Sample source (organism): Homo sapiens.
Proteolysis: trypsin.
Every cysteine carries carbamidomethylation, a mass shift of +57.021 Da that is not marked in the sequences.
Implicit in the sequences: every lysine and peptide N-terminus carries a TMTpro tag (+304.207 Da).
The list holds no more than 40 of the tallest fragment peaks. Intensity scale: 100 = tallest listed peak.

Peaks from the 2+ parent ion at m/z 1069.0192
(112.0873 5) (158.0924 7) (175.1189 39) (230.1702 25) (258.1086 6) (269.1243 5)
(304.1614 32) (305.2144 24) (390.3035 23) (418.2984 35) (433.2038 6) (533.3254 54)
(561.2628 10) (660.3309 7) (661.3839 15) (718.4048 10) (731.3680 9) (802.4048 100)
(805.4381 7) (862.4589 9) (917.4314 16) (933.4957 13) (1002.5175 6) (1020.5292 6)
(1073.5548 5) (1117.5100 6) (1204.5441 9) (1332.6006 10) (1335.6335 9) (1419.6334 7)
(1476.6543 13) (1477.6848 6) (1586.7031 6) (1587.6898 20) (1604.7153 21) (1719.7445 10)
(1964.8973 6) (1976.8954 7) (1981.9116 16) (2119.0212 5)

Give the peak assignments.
{"y1+ +R": 175.1189, "y2+ +E": 304.1614, "y3+ +E": 433.2038, "y4+ +Q": 561.2628, "y5+ +V": 660.3309, "y6+ +A": 731.3680, "y7+ +A": 802.4048, "y8+ +D": 917.4314, "y10+ +AE": 1117.5100, "y11+ +S": 1204.5441, "y13+ +GA": 1332.6006, "y14+ +S": 1419.6334, "y15+ +G": 1476.6543, "y16+ +Q": 1604.7153, "y17+ +D": 1719.7445, "b1+ +L": 418.2984, "b2+ +D": 533.3254, "b3+ +Q": 661.3839, "b4+ +G": 718.4048, "b5+ +S": 805.4381, "b6+ +G": 862.4589, "b7+ +A": 933.4957, "b8+ +S": 1020.5292, "b11+ +AED": 1335.6335, "y1-NH3+": 158.0924, "y16-H2O+": 1586.7031, "y16-NH3+": 1587.6898, "b8-H2O+": 1002.5175, "b9-H2O+": 1073.5548, "a1+": 390.3035, "int. QE": 258.1086, "imm(R-NH3)": 112.0873, "whole tag": 305.2144}

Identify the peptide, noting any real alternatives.
LDQGSGASAEDAAVQEER (confident)

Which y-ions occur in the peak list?
y1, y2, y3, y4, y5, y6, y7, y8, y10, y11, y13, y14, y15, y16 and y17.

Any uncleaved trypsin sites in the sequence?
No missed cleavages.